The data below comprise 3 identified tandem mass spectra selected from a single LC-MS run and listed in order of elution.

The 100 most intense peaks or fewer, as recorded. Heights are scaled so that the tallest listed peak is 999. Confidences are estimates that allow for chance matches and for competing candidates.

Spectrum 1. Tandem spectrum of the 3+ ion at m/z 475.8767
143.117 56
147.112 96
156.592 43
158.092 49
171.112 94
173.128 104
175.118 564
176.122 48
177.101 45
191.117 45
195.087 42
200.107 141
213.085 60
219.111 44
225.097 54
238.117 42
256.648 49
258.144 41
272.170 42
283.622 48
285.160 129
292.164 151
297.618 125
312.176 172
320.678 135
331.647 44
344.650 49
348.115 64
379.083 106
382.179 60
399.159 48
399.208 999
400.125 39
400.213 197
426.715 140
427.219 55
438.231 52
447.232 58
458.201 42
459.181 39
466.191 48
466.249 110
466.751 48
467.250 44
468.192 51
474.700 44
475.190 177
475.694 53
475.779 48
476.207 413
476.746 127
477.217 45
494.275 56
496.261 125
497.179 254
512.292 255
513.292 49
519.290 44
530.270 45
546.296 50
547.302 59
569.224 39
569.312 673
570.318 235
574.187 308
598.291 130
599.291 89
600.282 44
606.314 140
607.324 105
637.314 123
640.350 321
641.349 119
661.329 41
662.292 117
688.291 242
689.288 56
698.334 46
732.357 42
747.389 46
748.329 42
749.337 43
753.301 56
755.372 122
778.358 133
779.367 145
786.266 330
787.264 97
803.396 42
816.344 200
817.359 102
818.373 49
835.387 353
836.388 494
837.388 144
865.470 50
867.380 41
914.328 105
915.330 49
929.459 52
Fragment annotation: 143.117 internal-GL-CO, 156.592 y2++, 158.092 y1-NH3, 171.112 internal-GL, 175.118 y1, 176.122 y1 M+1, 200.107 y3++, 213.085 internal-DP, 225.097 internal-SH, 256.648 y4++, 258.144 internal-GLS, 285.160 y5++, 292.164 b2, 312.176 y2, 320.678 y6++, 344.650 b6-H3PO4++, 382.179 y3-NH3, 399.208 y3, 400.213 y3 M+1, 426.715 y8++, 427.219 y8++ M+1, 512.292 y4, 513.292 y4 M+1, 569.312 y5, 570.318 y5 M+1, 574.187 b4, 640.350 y6, 641.349 y6 M+1, 688.291 b6-H3PO4, 755.372 y7, 786.266 b6, 787.264 b6 M+1, 816.344 b8-H3PO4, 914.328 b8, 915.330 b8 M+1
Likeliest peptide: KYS(+79.97)DPDAGLSHR - high, 98%

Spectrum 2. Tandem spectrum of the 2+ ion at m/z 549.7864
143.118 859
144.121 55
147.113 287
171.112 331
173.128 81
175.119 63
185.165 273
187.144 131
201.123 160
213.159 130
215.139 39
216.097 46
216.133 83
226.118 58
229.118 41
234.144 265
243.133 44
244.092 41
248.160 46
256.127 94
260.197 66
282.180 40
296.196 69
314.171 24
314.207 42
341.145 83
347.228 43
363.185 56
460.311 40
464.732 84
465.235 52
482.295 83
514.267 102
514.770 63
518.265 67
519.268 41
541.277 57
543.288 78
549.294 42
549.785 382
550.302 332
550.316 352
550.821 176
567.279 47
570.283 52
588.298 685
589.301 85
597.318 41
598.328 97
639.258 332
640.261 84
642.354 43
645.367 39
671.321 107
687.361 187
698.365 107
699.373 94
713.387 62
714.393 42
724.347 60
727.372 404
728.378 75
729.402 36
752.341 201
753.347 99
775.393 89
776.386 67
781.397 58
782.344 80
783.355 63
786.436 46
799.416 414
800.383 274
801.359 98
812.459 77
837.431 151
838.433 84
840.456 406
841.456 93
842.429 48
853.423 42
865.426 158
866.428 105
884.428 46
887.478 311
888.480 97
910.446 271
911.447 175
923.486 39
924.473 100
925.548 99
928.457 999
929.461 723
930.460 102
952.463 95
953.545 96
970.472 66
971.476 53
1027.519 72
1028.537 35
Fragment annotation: 143.118 a2, 144.121 a2 M+1, 147.113 y1, 171.112 b2, 173.128 internal-IS-CO, 201.123 internal-IS, 216.133 y2-H2O, 229.118 internal-VE, 234.144 y2, 296.196 internal-IIS-H2O, 314.207 internal-IIS, 347.228 y3, 460.311 y4, 464.732 y8++, 465.235 y8++ M+1, 514.267 y9++, 514.770 y9++ M+1, 541.277 precursor-NH3++, 549.785 precursor++, 597.318 y5, 639.258 b6, 640.261 b6 M+1, 698.365 y6, 699.373 y6 M+1, 724.347 a7, 752.341 b7, 753.347 b7 M+1, 781.397 y7-H2O, 799.416 y7, 837.431 a8, 838.433 a8 M+1, 865.426 b8, 866.428 b8 M+1, 910.446 y8-H2O, 911.447 y8-H2O M+1, 928.457 y8, 929.461 y8 M+1, 930.460 y8 M+2, 952.463 b9, 1027.519 y9
Likeliest peptide: AVETTDIISK with a sodium ion in place of a proton (+21.982 Da) (unlocalised) - fairly high, 90%

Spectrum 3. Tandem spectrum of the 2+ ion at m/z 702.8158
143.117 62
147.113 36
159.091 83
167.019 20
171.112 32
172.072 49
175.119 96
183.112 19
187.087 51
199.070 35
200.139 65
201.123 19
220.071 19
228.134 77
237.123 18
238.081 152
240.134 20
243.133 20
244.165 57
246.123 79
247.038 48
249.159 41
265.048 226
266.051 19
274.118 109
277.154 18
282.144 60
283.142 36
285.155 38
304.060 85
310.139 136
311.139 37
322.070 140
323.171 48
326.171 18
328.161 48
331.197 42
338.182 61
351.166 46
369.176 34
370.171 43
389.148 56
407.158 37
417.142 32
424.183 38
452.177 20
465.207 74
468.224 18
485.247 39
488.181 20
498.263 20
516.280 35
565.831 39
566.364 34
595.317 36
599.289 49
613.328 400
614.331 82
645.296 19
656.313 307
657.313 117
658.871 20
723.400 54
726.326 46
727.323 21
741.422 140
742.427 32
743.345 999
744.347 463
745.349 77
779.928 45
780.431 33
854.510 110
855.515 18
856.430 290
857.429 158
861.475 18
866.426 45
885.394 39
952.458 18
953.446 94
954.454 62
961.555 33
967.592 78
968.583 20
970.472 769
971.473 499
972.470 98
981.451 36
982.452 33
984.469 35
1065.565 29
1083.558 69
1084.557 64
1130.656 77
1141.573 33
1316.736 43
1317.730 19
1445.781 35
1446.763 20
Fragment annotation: 143.117 internal-GI-CO, 171.112 internal-GI, 172.072 internal-GN, 175.119 y1, 183.112 internal-IS-H2O, 200.139 internal-IN-CO, 201.123 internal-IS, 228.134 internal-IN, 247.038 b2-H2O, 265.048 b2, 266.051 b2 M+1, 283.142 internal-FY-CO, 285.155 internal-GIN, 304.060 b3-H2O, 311.139 internal-FY, 322.070 b3, 338.182 y2, 417.142 b4-H2O, 468.224 y3-NH3, 485.247 y3, 599.289 y4, 656.313 y5, 657.313 y5 M+1, 743.345 y6, 744.347 y6 M+1, 745.349 y6 M+2, 856.430 y7, 857.429 y7 M+1, 952.458 y8-H2O, 953.446 y8-NH3, 954.454 y8-NH3 M+1, 970.472 y8, 971.473 y8 M+1, 972.470 y8 M+2, 1083.558 y9, 1084.557 y9 M+1
Likeliest peptide: C(+31.99)EGINISGNFYR - fairly high, 90%

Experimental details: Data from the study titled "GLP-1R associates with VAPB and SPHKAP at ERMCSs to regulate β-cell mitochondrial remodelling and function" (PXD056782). Sample origin: Rattus norvegicus. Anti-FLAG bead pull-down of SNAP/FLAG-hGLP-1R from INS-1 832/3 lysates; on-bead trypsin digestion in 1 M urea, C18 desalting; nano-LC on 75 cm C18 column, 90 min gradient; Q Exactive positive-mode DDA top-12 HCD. Protein digestion was performed with trypsin. The mass spectrometer used was Q Exactive, with HCD as the fragmentation method.